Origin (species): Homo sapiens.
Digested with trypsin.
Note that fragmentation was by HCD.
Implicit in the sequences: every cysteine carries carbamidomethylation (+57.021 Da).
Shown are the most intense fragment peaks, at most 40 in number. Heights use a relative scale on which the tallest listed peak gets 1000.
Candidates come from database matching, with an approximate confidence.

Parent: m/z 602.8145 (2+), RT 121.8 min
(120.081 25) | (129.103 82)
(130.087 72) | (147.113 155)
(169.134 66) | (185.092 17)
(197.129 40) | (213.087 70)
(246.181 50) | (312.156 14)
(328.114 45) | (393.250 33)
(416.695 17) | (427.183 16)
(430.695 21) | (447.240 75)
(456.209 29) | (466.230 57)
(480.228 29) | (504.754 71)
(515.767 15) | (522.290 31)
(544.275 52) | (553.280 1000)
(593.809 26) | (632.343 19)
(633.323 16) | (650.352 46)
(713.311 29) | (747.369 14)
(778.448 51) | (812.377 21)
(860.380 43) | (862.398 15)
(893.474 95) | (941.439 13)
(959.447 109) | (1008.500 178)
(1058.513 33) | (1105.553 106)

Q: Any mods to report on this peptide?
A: No modifications to list.

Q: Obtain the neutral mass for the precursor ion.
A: Using (m/z − 1.00728) × 2, the mass is 1203.614 Da.

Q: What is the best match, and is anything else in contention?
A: VPDDKQEFVK (confidence 99%)

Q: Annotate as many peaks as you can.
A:
m/z 147.113: y1
m/z 246.181: y2
m/z 393.250: y3
m/z 522.290: y4
m/z 650.352: y5
m/z 778.448: y6
m/z 893.474: y7
m/z 447.240: y7^2
m/z 1008.500: y8
m/z 504.754: y8^2
m/z 1105.553: y9
m/z 553.280: y9^2
m/z 197.129: b2
m/z 312.156: b3
m/z 427.183: b4
m/z 812.377: b7
m/z 959.447: b8
m/z 480.228: b8^2
m/z 1058.513: b9
m/z 129.103: y1-H2O
m/z 130.087: y1-NH3
m/z 632.343: y5-H2O
m/z 633.323: y5-NH3
m/z 544.275: y9-H2O^2
m/z 941.439: b8-H2O
m/z 169.134: a2
m/z 593.809: prec-H2O^2
m/z 185.092: internal PD-CO
m/z 213.087: internal PD
m/z 328.114: internal PDD
m/z 456.209: internal PDDK
m/z 713.311: internal PDDKQE
m/z 120.081: F immonium

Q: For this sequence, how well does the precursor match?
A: Theoretical m/z 602.8141; mass error +0.7 ppm.